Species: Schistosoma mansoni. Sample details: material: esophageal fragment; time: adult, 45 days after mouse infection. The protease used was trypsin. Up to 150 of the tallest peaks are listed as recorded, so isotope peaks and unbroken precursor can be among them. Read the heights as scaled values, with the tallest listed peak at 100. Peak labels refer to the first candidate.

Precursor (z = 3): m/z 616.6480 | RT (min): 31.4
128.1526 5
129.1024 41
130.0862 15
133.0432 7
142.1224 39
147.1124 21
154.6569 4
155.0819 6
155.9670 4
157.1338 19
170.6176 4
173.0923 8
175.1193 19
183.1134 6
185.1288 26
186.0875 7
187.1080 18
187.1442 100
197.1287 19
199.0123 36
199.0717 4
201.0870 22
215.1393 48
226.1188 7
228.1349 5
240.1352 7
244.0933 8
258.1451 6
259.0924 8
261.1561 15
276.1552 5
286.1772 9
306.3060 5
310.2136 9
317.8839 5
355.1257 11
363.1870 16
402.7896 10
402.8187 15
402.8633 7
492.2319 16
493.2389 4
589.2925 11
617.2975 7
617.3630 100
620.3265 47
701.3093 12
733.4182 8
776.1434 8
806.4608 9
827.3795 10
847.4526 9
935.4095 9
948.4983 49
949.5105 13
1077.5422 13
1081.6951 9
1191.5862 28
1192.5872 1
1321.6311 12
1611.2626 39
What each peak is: 147.11 = y1 +K; 276.16 = y2 +E; 363.19 = y3 +S; 492.23 = y4 +E; 620.33 = y5 +K; 733.42 = y6 +I; 847.45 = y7 +N; 948.50 = y8 +T; 1077.54 = y9 +E; 1191.59 = y10 +N; 215.14 = b2 +IT; 129.10 = y1-H2O; 130.09 = y1-NH3; 258.15 = y2-H2O; 173.09 = y3-H2O++; 197.13 = b2-H2O; 310.21 = b3-H2O; 187.14 = a2; 157.13 = internal-IA-CO; 185.13 = internal-IA; 201.09 = internal-AE; 228.13 = internal-NI; 244.09 = internal-EN; 259.09 = internal-EE; 286.18 = internal-TIA; 493.24 = y4 M+1; 1192.59 = y10 M+1
Sequence: ITIAEENETNIKESEK
Estimated probability: 99%
Modified residues: none
Molecular formula: C77H130N20O32
Mass error: +3.3 ppm
Explained intensity: 54%
Bond coverage: 11 of 15
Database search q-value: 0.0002
Residues the ladder does not order: I1-T2, I3-E6